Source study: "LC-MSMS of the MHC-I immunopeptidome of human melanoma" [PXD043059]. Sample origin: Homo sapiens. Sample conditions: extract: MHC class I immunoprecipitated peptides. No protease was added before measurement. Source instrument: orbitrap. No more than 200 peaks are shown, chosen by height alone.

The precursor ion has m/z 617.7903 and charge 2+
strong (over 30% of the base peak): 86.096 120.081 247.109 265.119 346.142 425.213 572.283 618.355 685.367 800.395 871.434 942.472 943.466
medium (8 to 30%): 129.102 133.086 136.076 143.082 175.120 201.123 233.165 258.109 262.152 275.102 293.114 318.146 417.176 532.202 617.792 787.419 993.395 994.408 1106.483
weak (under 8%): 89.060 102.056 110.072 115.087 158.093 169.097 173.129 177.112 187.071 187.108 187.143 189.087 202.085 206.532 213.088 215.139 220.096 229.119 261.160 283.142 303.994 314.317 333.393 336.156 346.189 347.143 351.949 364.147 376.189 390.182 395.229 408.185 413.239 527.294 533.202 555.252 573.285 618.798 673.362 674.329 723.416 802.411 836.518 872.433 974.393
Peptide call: EYAADIFYSR
How sure: 99%
Formula: C57H79N13O18
Precursor mass error: -0.4 ppm
Intensity explained: 70%
Backbone bonds with an ion: 8 of 9
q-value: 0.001
Residues the ladder does not order: E1-Y2
Labelled peaks: 572.283 (y4), 800.395 (y6), 685.367 (y5), 265.119 (a2), 942.472 (y8), 871.434 (y7), 120.081 (immonium F), 346.142 (b3-H2O), 86.096 (immonium L/I), 425.213 (y3), 233.165 (internal IF-CO), 258.109 (internal AAD), 136.076 (immonium Y), 293.114 (b2), 617.792 (p++), 532.202 (b5-H2O), 175.120 (y1), 275.102 (b2-H2O), 201.123 (internal DI-CO), 262.152 (y2), 417.176 (b4-H2O), 143.082 (internal AA), 261.160 (internal IF), 408.185 (y3-NH3), 229.119 (internal DI), 115.087 (internal AA-CO), 187.071 (internal AD), 872.433 (y7 13C), 364.147 (b3), 555.252 (y4-NH3), 376.189 (internal DIF), 102.056 (a1), 573.285 (y4 13C), 158.093 (y1-NH3), 336.156 (a3), 347.143 (b3-H2O 13C), 533.202 (b5-H2O 13C)